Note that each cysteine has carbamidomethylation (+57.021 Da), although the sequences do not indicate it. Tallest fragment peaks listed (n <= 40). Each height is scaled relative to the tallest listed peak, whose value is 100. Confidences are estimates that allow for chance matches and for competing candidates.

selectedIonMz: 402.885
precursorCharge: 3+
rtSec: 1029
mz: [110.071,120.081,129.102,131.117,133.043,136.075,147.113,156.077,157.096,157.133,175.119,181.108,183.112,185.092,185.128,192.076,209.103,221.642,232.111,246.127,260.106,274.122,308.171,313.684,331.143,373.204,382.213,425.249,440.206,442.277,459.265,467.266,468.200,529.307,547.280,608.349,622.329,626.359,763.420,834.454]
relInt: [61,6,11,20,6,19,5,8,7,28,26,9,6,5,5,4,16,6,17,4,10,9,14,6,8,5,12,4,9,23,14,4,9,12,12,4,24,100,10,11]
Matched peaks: 175.119 y1, 442.277 y4, 221.642 y4(2+), 529.307 y5, 626.359 y6, 313.684 y6(2+), 763.420 y7, 382.213 y7(2+), 834.454 y8, 467.266 y9(2+), 547.280 y10(2+), 274.122 b2, 425.249 y4-NH3, 608.349 y6-H2O, 373.204 y7-H2O(2+), 246.127 a2, 157.096 internal PS-CO, 181.108 internal AH-CO, 185.092 internal PS, 209.103 internal AH, 232.111 internal CV-CO, 260.106 internal CV, 308.171 internal VAH, 331.143 internal CVA, 468.200 internal CVAH, 110.071 imm H, 133.043 imm C(cam)
Peptide call: LCVAHPSPAVR (confident, 99%)
Mods: only the fixed ones; Molecular formula: C52H87N17O14S; Calculated monoisotopic mass: 1205.6339 Da; Bonds covered: 8 of 10; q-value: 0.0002; Observed mass: 1205.633 Da

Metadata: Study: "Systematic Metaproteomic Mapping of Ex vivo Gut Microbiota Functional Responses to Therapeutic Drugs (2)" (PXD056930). Experimental condition: organism: human gut metagenome; material: feces (ex vivo cultured gut microbiota). Enzyme used for proteolysis: trypsin. Precursors were fragmented using HCD; instrument: Orbitrap Exploris 480.